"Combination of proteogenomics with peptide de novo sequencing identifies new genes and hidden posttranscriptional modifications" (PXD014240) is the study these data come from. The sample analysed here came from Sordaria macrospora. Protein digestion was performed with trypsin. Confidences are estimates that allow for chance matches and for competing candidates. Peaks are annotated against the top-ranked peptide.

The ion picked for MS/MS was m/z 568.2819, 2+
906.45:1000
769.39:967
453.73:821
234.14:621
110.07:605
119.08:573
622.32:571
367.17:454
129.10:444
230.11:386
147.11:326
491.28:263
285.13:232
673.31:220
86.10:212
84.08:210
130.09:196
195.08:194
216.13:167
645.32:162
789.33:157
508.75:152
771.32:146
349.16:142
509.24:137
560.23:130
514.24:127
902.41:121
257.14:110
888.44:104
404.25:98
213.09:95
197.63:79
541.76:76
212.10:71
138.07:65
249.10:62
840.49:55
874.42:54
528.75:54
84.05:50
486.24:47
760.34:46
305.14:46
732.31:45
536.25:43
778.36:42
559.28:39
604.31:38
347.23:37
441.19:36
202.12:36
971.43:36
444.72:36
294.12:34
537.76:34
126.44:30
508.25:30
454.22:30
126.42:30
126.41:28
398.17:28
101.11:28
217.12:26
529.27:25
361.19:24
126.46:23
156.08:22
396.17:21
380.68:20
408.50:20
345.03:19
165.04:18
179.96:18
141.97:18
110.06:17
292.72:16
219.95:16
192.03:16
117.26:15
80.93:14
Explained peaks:
y1 +K	147.11
y2 +S	234.14
y3 +I	347.23
y4 +G	404.25
y5 +S	491.28
y6 +M	622.32
y7 +F	769.39
y8 +H	906.45
y8^2+	453.73
b2 +TQ	230.11
b3 +H	367.17
b4 +F	514.24
b6 +MS	732.31
b7 +G	789.33
b8 +I	902.41
y1-H2O	129.10
y1-NH3	130.09
y2-H2O	216.13
y2-NH3	217.12
y6-H2O	604.31
y8-H2O	888.44
y8-H2O^2+	444.72
y9-H2O^2+	508.75
y9-NH3^2+	509.24
b2-H2O	212.10
b2-NH3	213.09
b3-H2O	349.16
b7-H2O	771.32
b9-H2O	971.43
a2	202.12
a4	486.24
a8	874.42
parent-H2O^2+	559.28
internal HF-CO	257.14
internal HF	285.13
immonium Q-NH3	84.05
immonium K-NH3	84.08
immonium L/I	86.10
immonium K	101.11
immonium H	110.07
Sequence: TQHFMSGISK (0.99)
Monoisotopic mass: 1134.5492 Da | Precursor neutral mass: 1134.549 Da